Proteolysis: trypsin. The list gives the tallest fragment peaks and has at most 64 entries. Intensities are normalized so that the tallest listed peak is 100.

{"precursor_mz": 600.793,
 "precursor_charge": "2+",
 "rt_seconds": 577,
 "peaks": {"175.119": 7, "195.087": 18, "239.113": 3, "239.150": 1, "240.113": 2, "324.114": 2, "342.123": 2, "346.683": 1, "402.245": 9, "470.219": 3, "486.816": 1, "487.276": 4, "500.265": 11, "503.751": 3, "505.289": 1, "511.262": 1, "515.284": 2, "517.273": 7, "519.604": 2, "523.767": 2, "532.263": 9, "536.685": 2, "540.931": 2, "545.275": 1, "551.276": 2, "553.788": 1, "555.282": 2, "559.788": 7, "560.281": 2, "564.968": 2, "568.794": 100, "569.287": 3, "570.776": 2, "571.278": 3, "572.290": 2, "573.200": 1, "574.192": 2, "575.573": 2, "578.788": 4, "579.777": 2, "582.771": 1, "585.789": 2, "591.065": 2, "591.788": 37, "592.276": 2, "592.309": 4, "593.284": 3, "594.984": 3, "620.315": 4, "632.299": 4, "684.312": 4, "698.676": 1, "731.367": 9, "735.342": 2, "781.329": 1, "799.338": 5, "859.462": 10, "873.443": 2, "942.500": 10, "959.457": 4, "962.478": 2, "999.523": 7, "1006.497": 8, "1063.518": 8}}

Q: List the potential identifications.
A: HGM[+15.9949]KVDDLNR - 0.99

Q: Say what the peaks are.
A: y1 175.12 | b2 195.09 | b3-18 324.11 | b3 342.12 | y3 402.25 | b4 470.22 | y9-64^2 500.27 | y8^2 503.75 | b5-64 505.29 | y4 517.27 | y9^2 532.26 | b5-18 551.28 | prec-64^2 568.79 | b5 569.29 | prec-18^2 591.79 | prec-17^2 592.28 | b6-64 620.32 | y5 632.30 | b6 684.31 | y6 731.37 | b7-64 735.34 | b7-18 781.33 | b7 799.34 | y7 859.46 | y8-64 942.50 | y9-64 999.52 | y8 1006.50 | y9 1063.52

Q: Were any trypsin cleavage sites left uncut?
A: 1, located after K4.

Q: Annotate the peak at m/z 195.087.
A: m/z 195.087 is assigned as b2, that is, the first 2 residues (HG), charge 1+.